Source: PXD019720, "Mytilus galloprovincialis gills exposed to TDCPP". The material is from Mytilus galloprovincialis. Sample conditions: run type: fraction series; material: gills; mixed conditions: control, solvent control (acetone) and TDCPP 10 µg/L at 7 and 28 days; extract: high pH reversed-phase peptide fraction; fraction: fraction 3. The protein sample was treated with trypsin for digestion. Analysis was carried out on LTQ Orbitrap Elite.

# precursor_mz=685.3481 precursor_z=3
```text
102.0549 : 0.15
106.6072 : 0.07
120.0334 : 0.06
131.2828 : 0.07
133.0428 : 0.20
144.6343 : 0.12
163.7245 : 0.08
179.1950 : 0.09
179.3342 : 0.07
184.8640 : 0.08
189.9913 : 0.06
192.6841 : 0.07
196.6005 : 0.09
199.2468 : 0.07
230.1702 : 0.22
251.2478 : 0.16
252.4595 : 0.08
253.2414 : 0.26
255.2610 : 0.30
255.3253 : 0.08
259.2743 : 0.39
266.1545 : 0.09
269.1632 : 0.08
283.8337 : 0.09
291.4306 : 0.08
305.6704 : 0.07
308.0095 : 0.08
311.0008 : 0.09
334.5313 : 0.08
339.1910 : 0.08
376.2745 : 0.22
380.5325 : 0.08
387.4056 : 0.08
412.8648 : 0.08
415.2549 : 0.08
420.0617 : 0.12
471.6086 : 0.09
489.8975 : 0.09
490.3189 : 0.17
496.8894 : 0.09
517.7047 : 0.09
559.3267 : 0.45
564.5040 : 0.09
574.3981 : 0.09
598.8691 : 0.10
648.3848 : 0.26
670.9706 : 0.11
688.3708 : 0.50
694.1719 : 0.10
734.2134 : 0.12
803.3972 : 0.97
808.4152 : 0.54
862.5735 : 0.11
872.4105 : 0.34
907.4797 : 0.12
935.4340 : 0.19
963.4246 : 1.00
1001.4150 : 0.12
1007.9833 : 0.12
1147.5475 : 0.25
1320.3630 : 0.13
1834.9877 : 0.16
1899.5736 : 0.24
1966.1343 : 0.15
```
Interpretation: (+229.16)-DTIEDC(+57.02)LAVC(+57.02)GTNK(+229.16) (firm, 99%)
Chemical formula: C79[13C]8H146N20[15N]2O30S2
Monoisotopic mass: 2053.0226 Da
Precursor error: -0.0 ppm
From protein: Uncharacterized protein (MGAL_10B087800, A0A8B6HRU8)
Order not fixed by the main ion series: D1-I3, L7-A8, G11-T12
Assigned peaks:
y1 376.2745
y2 490.3189
y4 648.3848
y5 808.4152
y6 907.4797
b3 559.3267
b4 688.3708
b5 803.3972
b6 963.4246
b8 1147.5475
a6 935.4340
imm(E) 102.0549
imm(C(cam)) 133.0428
tag ion 230.1702